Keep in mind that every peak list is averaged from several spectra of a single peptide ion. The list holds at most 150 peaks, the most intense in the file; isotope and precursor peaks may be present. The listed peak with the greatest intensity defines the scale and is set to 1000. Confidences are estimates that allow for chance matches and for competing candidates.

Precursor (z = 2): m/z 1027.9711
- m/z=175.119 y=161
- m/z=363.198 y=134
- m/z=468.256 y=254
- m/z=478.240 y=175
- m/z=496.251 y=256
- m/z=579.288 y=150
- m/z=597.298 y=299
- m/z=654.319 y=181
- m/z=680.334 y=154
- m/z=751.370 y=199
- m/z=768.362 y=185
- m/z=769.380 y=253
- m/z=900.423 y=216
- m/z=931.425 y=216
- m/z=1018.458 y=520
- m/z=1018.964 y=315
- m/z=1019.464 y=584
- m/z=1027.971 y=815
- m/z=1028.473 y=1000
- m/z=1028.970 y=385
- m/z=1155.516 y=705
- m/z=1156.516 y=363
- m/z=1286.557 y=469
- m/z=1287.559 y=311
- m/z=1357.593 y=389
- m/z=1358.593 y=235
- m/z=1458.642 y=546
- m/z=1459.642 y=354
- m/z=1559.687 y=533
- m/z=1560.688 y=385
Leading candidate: VTASHTTAMHSYNGAYTSR, probability 0.99
Mods: none
Chemical formula: C86H131N27O30S
Monoisotopic mass: 2053.9276 Da
Source protein: Cytosine deaminase (codA, P25524)
Position in protein: 243-261
Species: Escherichia coli
Residues the ladder does not order: V1-H5, A15-Y16, T17-S18
Peak labels: 175.119 [y1]; 363.198 [y3]; 468.256 [a5]; 478.240 [b5-H2O]; 496.251 [b5]; 579.288 [b6-H2O]; 597.298 [b6]; 654.319 [y6]; 680.334 [b7-H2O]; 751.370 [b8-H2O]; 768.362 [y7]; 769.380 [b8]; 900.423 [b9]; 931.425 [y8]; 1018.458 [y9]; 1019.464 [prec-NH3++]; 1027.971 [prec++]; 1028.473 [prec++ iso1]; 1028.970 [prec++ iso2]; 1155.516 [y10]; 1156.516 [y10 iso1]; 1286.557 [y11]; 1287.559 [y11 iso1]; 1357.593 [y12]; 1358.593 [y12 iso1]; 1458.642 [b14]; 1459.642 [b14 iso1]; 1559.687 [y14]; 1560.688 [y14 iso1]

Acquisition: The biological material was derived from Escherichia coli. Fragmentation mode: HCD.